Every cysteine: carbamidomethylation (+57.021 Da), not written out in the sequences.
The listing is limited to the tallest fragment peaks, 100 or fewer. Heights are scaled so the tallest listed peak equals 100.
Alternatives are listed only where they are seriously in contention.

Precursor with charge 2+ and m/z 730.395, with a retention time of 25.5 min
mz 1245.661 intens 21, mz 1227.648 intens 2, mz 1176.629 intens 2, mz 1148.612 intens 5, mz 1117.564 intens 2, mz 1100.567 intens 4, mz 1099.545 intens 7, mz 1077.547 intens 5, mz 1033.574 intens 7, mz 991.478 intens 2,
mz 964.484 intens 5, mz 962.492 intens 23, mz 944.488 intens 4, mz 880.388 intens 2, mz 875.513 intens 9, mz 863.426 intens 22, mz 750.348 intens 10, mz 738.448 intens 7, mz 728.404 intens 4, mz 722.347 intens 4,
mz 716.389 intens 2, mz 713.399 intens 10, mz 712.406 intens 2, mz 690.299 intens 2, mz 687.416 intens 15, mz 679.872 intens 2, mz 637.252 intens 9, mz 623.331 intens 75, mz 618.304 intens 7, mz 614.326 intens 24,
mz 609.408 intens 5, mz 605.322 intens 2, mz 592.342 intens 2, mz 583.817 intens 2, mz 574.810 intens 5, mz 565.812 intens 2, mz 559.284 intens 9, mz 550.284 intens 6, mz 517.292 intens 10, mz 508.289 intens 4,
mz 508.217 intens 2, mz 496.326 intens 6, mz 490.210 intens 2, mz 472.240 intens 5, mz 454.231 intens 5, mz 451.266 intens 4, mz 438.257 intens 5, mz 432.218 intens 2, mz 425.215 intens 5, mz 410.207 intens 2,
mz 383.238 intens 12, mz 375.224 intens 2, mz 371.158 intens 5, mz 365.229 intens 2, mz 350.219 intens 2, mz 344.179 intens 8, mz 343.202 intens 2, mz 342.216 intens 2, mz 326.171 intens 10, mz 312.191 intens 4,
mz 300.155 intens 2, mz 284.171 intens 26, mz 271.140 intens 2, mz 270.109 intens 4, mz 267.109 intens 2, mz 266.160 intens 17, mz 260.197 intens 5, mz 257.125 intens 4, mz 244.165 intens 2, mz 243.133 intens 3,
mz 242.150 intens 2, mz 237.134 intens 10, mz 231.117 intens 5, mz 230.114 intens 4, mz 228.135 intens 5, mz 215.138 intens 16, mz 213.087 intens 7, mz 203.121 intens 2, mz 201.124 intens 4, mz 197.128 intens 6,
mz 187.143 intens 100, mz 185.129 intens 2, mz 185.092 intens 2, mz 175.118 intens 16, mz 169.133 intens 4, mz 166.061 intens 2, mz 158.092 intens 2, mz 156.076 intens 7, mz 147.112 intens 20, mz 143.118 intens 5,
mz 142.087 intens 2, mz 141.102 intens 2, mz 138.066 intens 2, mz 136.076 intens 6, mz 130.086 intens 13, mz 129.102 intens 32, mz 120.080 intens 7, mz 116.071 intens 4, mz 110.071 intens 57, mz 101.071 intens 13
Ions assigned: imm(H) 110.071 | y1-H2O 129.102 | y1-NH3 130.086 | y1 147.112 | int. PD-CO 185.092 | a2 187.143 | b2-H2O 197.128 | int. PD 213.087 | b2 215.138 | int. VH 237.134 | int. EL 243.133 | y2-H2O 266.160 | int. HE 267.109 | int. PDG 270.109 | y2 284.171 | b3 312.191 | int. LPD 326.171 | int. IVH 350.219 | y3-H2O 365.229 | int. PDGT 371.158 | y3 383.238 | y7++ 438.257 | y4 496.326 | int. PDGTH 508.217 | y9-H2O++ 508.289 | y9++ 517.292 | y10++ 574.810 | y5 609.408 | y11-H2O++ 614.326 | y11++ 623.331 | int. PDGTHE 637.252 | y12++ 679.872 | b7 722.347 | y6 738.448 | y7 875.513 | y9 1033.574 | b10 1077.547 | y10 1148.612 | b11 1176.629 | y11-H2O 1227.648 | y11 1245.661
Match: TLPDGTHELIVHK 99%
Modified residues: none | Calculated mass: 1458.7831 Da | Cleavages seen: 11 of 12 | Source protein: Dedicator of cytokinesis protein 4 (DOCK4, Q8N1I0) | Residues: 517-529 | Neutral mass: 1458.775 Da

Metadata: Organism(s): Homo sapiens. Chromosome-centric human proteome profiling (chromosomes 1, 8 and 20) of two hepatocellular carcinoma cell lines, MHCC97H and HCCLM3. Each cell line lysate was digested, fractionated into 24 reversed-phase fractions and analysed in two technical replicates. The sample: run type: fraction series; strain: MHCC97H; material: cells; health: hepatocellular carcinoma; method: Q Exactive, data-dependent LC-MS/MS. Fragment ions were generated by HCD.